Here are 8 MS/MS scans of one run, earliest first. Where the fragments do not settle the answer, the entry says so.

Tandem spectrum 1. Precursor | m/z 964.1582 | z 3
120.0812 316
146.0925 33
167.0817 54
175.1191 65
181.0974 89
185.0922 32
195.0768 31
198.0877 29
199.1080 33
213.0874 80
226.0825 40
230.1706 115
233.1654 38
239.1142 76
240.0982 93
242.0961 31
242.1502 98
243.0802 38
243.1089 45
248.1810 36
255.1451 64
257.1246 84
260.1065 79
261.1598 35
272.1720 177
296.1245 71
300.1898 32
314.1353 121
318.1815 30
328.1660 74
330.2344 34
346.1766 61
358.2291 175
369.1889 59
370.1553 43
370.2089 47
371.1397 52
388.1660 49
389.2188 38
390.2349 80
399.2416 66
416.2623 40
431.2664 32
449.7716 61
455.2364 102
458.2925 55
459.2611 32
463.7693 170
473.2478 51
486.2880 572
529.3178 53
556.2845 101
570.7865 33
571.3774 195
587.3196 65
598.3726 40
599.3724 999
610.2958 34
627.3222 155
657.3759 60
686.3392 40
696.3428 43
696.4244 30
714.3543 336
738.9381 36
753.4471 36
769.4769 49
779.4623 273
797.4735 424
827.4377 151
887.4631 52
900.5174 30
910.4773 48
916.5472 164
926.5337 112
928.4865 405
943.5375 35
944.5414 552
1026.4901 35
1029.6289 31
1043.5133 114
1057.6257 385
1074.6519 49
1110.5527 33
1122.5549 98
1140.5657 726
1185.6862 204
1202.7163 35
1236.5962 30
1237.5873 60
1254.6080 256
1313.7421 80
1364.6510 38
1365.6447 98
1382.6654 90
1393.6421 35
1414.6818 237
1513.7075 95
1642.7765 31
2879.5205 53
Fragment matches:
mz,ion
175.1191,y1
272.1720,y2
473.2478,y4
358.2291,b1
486.2880,b2
599.3724,b3
696.4244,b4
797.4735,b5
944.5414,b6
1057.6257,b7
1185.6862,b8
1313.7421,b9
255.1451,y2-NH3
369.1889,y3-NH3
455.2364,y4-H2O
556.2845,y5-CH4SO
627.3222,y6-CH4SO
714.3543,y7-CH4SO
827.4377,y8-CH4SO
928.4865,y9-CH4SO
1043.5133,y10-CH4SO
1140.5657,y11-CH4SO
1254.6080,y12-CH4SO
1382.6654,y13-CH4SO
1513.7075,y14-CH4SO
779.4623,b5-H2O
926.5337,b6-H2O
330.2344,a1
458.2925,a2
571.3774,a3
769.4769,a5
916.5472,a6
1029.6289,a7
181.0974,int. PT-H2O
185.0922,int. PD-CO
199.1080,int. PT
213.0874,int. PD
233.1654,int. FL-CO
242.1502,int. QL
243.1089,int. QN
257.1246,int. QQ
260.1065,int. QM
261.1598,int. FL
296.1245,int. PDT-H2O
314.1353,int. PDT
328.1660,int. PTF-H2O
346.1766,int. PTF
370.2089,int. LQQ
388.1660,int. QQM
389.2188,int. FLQ
459.2611,int. LPTF
587.3196,int. PTFLQ
120.0812,immonium F
230.1706,tag ion
Potential peptides: {"(tmt)-QQLPTFLQQMQNPDTLSAM(ox)SNPR": "possible, 45%", "(tmt)-QQLPTFLQQM(ox)QNPDTLSAMSNPR": "possible, 45%"}
Protein: Ubiquilin-1 (UBQLN1, Q9UMX0); Location: 436-458; Species: Homo sapiens

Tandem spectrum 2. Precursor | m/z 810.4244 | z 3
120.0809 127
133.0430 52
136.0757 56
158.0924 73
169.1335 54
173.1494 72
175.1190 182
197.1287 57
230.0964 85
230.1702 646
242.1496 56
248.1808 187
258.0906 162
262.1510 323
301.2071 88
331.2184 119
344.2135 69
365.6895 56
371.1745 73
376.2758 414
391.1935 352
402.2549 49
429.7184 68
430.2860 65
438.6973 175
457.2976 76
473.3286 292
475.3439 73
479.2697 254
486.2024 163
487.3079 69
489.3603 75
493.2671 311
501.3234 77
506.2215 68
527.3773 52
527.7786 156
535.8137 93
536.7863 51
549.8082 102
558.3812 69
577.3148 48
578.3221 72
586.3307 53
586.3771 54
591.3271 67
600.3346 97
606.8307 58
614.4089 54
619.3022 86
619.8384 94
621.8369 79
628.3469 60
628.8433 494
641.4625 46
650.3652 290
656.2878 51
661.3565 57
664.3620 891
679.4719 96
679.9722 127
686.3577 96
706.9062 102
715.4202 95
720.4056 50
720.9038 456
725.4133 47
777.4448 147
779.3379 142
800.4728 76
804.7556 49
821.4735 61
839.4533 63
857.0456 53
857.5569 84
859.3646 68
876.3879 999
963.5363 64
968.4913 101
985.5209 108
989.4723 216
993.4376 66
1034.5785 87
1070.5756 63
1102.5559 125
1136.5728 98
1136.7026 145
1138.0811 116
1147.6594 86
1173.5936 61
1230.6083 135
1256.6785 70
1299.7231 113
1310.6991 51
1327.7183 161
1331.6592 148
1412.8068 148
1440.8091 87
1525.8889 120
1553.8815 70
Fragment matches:
mz,ion
175.1190,y1
262.1510,y2
391.1935,y3
506.2215,y4
619.3022,y5
779.3379,y6
876.3879,y7
438.6973,y7^2
989.4723,y8
1102.5559,y9
1173.5936,y10
1230.6083,y11
1331.6592,y12
344.2135,b1
457.2976,b2
985.5209,b6
493.2671,b6^2
549.8082,b7^2
600.3346,b8^2
1256.6785,b9
628.8433,b9^2
1327.7183,b10
664.3620,b10^2
1440.8091,b11
720.9038,b11^2
1553.8815,b12
777.4448,b12^2
158.0924,y1-NH3
859.3646,y7-NH3
725.4133,b4-NH3
839.4533,b5-NH3
968.4913,b6-NH3
591.3271,b8-H2O^2
619.8384,b9-H2O^2
1310.6991,b10-NH3
1299.7231,a10
1412.8068,a11
1525.8889,a12
804.7556,precursor-NH3^3
230.0964,int. PC(cam)-CO
242.1496,int. GAL
258.0906,int. PC(cam)
371.1745,int. LPC(cam)
486.2024,int. PC(cam)LD
133.0430,immonium C(cam)
230.1702,tag ion
Potential peptides: {"(tmt)-NIRENEITGALLPC(cam)LDESR": "confident, 99%"}
Calculated mass: 2428.2583 Da; Protein: Deoxynucleoside triphosphate triphosphohydrolase SAMHD1 (SAMHD1, Q9Y3Z3); Location: 67-85; Species: Homo sapiens; Stretches of unproven order: R3-E6
Probable co-eluting peptide: (tmt)-ATVLGEYALPK(tmt), charge 2, m/z 810.49; its peaks: y1 376.2758, b2 402.2549, y2 473.3286, b3 501.3234, b4 614.4089, b6 800.4728, b7 963.5363, b8 1034.5785, b9 1147.6594

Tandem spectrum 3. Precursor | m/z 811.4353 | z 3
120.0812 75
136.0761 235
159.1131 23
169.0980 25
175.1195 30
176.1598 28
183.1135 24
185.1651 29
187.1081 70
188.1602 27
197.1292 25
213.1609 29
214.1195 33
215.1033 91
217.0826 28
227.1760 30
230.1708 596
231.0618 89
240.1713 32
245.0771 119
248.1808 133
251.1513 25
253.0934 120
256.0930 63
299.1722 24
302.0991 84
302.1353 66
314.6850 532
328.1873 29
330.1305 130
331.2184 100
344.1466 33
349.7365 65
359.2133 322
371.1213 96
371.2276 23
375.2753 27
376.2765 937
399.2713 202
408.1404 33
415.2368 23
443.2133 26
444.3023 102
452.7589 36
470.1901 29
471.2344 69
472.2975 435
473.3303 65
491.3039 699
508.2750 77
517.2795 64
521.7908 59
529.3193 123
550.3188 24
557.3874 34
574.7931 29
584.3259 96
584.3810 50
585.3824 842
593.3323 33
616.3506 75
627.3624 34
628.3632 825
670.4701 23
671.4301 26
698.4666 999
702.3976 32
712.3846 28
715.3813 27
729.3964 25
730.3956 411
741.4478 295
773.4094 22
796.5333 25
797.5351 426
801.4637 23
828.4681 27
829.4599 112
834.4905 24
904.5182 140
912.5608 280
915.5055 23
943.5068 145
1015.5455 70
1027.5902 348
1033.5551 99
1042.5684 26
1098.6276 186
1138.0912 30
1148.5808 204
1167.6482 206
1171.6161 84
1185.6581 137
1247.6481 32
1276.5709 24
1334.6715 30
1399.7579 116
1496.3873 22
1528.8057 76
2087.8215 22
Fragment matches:
mz,ion
376.2765,y1
491.3039,y2
628.3632,y3
314.6850,y3^2
741.4478,y4
371.2276,y4^2
904.5182,y5
452.7589,y5^2
1033.5551,y6
517.2795,y6^2
1148.5808,y7
574.7931,y7^2
1247.6481,y8
1334.6715,y9
359.2133,b1
472.2975,b2
585.3824,b3
698.4666,b4
797.5351,b5
912.5608,b6
1027.5902,b7
1098.6276,b8
1185.6581,b9
1399.7579,b11
1528.8057,b12
1015.5455,y6-H2O
508.2750,y6-H2O^2
1167.6482,b9-H2O
331.2184,a1
444.3023,a2
557.3874,a3
670.4701,a4
159.1131,int. SV-CO
169.0980,int. SV-H2O
185.1651,int. LV-CO
187.1081,int. SV
213.1609,int. LV
215.1033,int. VD
217.0826,int. DE-CO
227.1760,int. II
231.0618,int. DD
245.0771,int. DE
251.1513,int. LH
253.0934,int. HD
302.0991,int. DDA
302.1353,int. SVD
328.1873,int. LVD
330.1305,int. VDD
344.1466,int. VDE
408.1404,int. DEY
443.2133,int. LVDD
136.0761,immonium Y
230.1708,tag ion
Potential peptides: {"(tmt)-EIILVDDASVDEYLHDK(tmt)": "confident, 99%"}
Calculated mass: 2431.2888 Da; Protein: Polypeptide N-acetylgalactosaminyltransferase 3 (GALNT3, Q14435); Location: 219-235; Species: Homo sapiens; Stretches of unproven order: none

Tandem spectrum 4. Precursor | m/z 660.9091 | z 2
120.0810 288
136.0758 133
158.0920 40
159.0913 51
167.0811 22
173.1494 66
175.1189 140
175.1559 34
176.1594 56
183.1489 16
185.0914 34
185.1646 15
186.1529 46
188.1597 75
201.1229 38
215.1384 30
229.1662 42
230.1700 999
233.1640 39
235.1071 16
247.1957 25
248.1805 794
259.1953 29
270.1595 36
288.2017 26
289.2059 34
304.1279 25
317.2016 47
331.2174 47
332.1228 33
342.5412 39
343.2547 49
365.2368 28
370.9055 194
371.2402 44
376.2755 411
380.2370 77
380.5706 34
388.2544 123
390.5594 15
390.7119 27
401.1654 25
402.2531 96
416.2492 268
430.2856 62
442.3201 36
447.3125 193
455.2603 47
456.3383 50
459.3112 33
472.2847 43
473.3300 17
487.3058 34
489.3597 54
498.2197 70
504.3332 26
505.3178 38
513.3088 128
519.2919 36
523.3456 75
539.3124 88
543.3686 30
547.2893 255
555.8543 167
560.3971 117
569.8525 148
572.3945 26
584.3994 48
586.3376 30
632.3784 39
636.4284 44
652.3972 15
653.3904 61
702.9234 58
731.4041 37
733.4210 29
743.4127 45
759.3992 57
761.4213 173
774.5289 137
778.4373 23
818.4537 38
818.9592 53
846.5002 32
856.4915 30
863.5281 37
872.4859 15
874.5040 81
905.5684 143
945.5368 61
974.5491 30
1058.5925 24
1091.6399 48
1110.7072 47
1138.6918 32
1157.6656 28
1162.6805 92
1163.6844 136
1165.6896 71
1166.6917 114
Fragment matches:
mz,ion
376.2755,y1
447.3125,y2
560.3971,y3
774.5289,y5
905.5684,y6
416.2492,b1
547.2893,b2
761.4213,b4
874.5040,b5
945.5368,b6
430.2856,y2-NH3
543.3686,y3-NH3
743.4127,b4-H2O
856.4915,b5-H2O
388.2544,a1
519.2919,a2
632.3784,a3
733.4210,a4
652.3972,precursor-NH3^2
159.0913,immonium W
230.1700,tag ion
Potential peptides: {"(tmt)-WMLTLAK(tmt)": "likely, 80%", "anything else": "unlikely, 20%"}

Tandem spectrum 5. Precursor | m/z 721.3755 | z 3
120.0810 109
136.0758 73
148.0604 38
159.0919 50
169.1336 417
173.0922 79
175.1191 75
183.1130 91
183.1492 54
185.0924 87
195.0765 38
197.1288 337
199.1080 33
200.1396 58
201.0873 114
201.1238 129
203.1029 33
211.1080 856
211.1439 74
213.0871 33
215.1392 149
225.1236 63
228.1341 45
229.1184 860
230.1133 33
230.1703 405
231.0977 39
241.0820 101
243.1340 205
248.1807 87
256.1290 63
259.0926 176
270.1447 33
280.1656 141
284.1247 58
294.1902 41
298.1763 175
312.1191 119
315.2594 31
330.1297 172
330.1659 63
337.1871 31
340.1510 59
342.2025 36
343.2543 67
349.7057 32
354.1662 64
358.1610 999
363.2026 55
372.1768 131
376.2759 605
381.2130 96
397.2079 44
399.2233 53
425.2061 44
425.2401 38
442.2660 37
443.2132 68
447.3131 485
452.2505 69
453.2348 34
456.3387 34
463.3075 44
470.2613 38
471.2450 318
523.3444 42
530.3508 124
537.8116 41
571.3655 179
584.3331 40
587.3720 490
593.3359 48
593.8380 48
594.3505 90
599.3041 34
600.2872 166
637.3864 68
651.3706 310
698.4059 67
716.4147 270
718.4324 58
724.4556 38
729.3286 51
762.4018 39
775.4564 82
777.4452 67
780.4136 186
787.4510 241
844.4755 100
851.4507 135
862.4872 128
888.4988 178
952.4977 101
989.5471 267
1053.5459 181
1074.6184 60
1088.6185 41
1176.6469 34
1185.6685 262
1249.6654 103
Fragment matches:
mz,ion
376.2759,y1
447.3131,y2
594.3505,y3
651.3706,y4
780.4136,y5
851.4507,y6
952.4977,y7
1053.5459,y8
1249.6654,y10
229.1184,b2
358.1610,b3
471.2450,b4
600.2872,b5
729.3286,b6
530.3508,y3-CH4SO
587.3720,y4-CH4SO
716.4147,y5-CH4SO
762.4018,y5-H2O
787.4510,y6-CH4SO
888.4988,y7-CH4SO
989.5471,y8-CH4SO
1088.6185,y9-CH4SO
1185.6685,y10-CH4SO
211.1080,b2-H2O
340.1510,b3-H2O
453.2348,b4-H2O
201.1238,a2
330.1659,a3
169.1336,int. PV-CO
173.0922,int. TA
183.1492,int. LP-CO
185.0924,int. TT-H2O
197.1288,int. PV
201.0873,int. EA
203.1029,int. TT
211.1439,int. LP
215.1392,int. EL-CO
225.1236,int. EL-H2O
231.0977,int. EE-CO
241.0820,int. EE-H2O
243.1340,int. EL
259.0926,int. EE
280.1656,int. PVT-H2O
298.1763,int. PVT
312.1191,int. EEA-H2O
330.1297,int. EEA
342.2025,int. VEL
354.1662,int. ELE-H2O
372.1768,int. ELE
399.2233,int. PVTT
443.2132,int. LEEA
470.2613,int. PVTTA
599.3041,int. PVTTAE
230.1703,tag ion
Potential peptides: {"(ac)-SVELEEALPVTTAEGM(ox)AK(tmt)": "confident, 99%"}
Calculated mass: 2161.1027 Da; Protein: Histone H1.10 (H1-10, Q92522); Location: 2-19; Species: Homo sapiens; Stretches of unproven order: S1-V2, A7-L8, P9-V10

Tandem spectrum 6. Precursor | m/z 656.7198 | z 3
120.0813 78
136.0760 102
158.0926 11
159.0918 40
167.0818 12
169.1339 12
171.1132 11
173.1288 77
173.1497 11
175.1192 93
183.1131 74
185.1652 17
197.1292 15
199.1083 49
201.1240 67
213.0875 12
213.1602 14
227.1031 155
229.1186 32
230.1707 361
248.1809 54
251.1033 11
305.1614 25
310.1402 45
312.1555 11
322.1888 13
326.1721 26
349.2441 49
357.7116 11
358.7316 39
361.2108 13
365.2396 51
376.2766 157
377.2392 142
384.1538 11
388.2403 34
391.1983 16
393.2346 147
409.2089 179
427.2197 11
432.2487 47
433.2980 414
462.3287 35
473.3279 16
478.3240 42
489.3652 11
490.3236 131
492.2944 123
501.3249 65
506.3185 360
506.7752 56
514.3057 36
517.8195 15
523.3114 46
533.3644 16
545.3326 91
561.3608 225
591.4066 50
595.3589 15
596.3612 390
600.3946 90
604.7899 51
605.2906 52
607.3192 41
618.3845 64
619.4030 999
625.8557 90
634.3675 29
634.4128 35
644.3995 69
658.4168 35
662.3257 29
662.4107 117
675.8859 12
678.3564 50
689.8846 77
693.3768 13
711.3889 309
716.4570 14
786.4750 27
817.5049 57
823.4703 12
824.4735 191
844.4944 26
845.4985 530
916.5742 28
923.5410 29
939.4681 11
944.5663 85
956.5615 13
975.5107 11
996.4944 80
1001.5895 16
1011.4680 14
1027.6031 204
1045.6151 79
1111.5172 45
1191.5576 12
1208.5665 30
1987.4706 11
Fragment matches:
mz,ion
376.2766,y1
433.2980,y2
596.3612,y3
711.3889,y4
824.4735,y5
923.5410,y6
393.2346,b1
506.3185,b2
619.4030,b3
716.4570,b4
845.4985,b5
944.5663,b6
1045.6151,b7
693.3768,y4-H2O
1027.6031,b7-H2O
365.2396,a1
478.3240,a2
591.4066,a3
817.5049,a5
916.5742,a6
173.1288,int. VT-CO
183.1131,int. VT-H2O
185.1652,int. VL-CO
199.1083,int. PE-CO
201.1240,int. VT
213.1602,int. VL
227.1031,int. PE
229.1186,int. EV
326.1721,int. PEV
427.2197,int. PEVT
136.0760,immonium Y
230.1707,tag ion
Potential peptides: {"(tmt)-YLLPEVTVLDYGK(tmt)": "confident, 99%"}
Calculated mass: 1967.1385 Da; Protein: CTD small phosphatase-like protein (CTDSPL, O15194); Location: 94-106; Species: Homo sapiens; Stretches of unproven order: none

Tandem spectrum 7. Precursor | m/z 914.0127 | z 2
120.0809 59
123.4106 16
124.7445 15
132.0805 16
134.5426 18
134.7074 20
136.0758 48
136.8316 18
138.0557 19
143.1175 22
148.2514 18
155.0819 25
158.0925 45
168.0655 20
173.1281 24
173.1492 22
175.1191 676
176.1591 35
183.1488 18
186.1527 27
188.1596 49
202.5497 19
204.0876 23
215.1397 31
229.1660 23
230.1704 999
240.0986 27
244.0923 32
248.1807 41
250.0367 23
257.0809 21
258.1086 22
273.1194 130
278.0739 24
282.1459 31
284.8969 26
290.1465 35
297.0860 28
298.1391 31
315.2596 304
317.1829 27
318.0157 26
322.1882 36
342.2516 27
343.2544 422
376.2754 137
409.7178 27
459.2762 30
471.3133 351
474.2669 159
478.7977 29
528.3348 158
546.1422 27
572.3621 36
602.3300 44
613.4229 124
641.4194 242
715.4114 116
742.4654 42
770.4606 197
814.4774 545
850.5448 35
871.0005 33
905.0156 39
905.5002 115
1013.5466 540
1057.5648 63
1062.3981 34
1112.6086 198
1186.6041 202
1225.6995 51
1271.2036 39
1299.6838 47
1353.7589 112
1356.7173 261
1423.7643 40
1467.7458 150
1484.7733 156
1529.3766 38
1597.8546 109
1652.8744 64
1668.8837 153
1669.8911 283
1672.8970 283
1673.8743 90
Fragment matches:
mz,ion
175.1191,y1
290.1465,y2
474.2669,y4
602.3300,y5
715.4114,y6
814.4774,y7
1057.5648,y9
1186.6041,y10
1299.6838,y11
1356.7173,y12
1484.7733,y13
343.2544,b1
471.3133,b2
528.3348,b3
641.4194,b4
770.4606,b5
1013.5466,b7
1112.6086,b8
1225.6995,b9
1353.7589,b10
158.0925,y1-NH3
273.1194,y2-NH3
1467.7458,y13-NH3
315.2596,a1
613.4229,a4
742.4654,a5
905.0156,precursor-H2O^2
905.5002,precursor-NH3^2
240.0986,int. EQ-H2O
244.0923,int. QD
258.1086,int. EQ
230.1704,tag ion
Potential peptides: {"(tmt)-LQGLEQDVLQAIDR": "confident, 99%"}
Calculated mass: 1826.0101 Da; Protein: NCK-interacting protein with SH3 domain (NCKIPSD, Q9NZQ3); Location: 56-69; Species: Homo sapiens; Stretches of unproven order: Q6-D7, A11-I12

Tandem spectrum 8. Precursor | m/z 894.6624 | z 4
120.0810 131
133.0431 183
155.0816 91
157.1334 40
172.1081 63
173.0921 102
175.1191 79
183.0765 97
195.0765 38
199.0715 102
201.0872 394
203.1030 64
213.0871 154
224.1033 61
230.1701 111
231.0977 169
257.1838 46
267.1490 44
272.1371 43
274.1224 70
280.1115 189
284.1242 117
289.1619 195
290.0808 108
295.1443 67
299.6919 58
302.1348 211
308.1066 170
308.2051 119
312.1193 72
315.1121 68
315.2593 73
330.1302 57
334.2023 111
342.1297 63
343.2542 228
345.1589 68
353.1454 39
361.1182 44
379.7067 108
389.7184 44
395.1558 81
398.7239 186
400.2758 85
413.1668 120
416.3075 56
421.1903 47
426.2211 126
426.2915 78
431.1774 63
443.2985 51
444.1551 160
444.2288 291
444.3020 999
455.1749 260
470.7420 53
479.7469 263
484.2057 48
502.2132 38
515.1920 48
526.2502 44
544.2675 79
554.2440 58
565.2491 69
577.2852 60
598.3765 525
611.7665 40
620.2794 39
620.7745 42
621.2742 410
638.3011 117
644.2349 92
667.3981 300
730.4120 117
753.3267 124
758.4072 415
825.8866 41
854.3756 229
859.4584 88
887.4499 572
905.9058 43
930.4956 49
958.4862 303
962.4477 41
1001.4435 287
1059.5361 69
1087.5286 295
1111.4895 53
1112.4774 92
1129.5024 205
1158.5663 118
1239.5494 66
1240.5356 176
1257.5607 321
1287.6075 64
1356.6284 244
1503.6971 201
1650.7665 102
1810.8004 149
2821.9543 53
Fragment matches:
mz,ion
175.1191,y1
289.1619,y2
426.2211,y3
343.2542,b1
444.3020,b2
598.3765,b4
758.4072,b5
887.4499,b6
958.4862,b7
1087.5286,b8
1158.5663,b9
1287.6075,b10
272.1371,y2-NH3
638.3011,y5-CH4SO
753.3267,y6-CH4SO
854.3756,y7-CH4SO
1001.4435,y8-CH4SO
1129.5024,y9-CH4SO
1257.5607,y10-CH4SO
1356.6284,y11-CH4SO
1503.6971,y12-CH4SO
1650.7665,y13-CH4SO
1810.8004,y14-CH4SO
426.2915,b2-H2O
315.2593,a1
416.3075,a2
730.4120,a5
859.4584,a6
930.4956,a7
1059.5361,a8
284.1242,int. AET-H2O
302.1348,int. AET
312.1193,int. EAE-H2O
315.1121,int. PGC(cam)
330.1302,int. EAE
345.1589,int. AIC(cam)
361.1182,int. C(cam)EA
421.1903,int. IC(cam)F
431.1774,int. EAET
444.1551,int. PGC(cam)E
455.1749,int. C(cam)FF
515.1920,int. PGC(cam)EA
554.2440,int. C(cam)FFV
644.2349,int. PGC(cam)EAE
120.0810,immonium F
133.0431,immonium C(cam)
230.1701,tag ion
Potential peptides: {"(tmt)-LTPGC(cam)EAEAETEAIC(cam)FFVQQFTDM(ox)EHNR": "probable, 90%"}
Calculated mass: 3574.6006 Da; Protein: Fatty acid synthase (FASN, P49327); Location: 2355-2382; Species: Homo sapiens; Stretches of unproven order: P3-G4, T11-E25

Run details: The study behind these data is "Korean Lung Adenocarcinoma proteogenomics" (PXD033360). This one is from Homo sapiens. Conditions of this sample: material: lung tissue; clinical group: never-smoker lung adenocarcinoma without EGFR or ALK alteration; extract: tryptic peptides, high-pH reversed-phase fraction, global proteome; fraction: 13. Digested with trypsin. Setup: Q Exactive, HCD.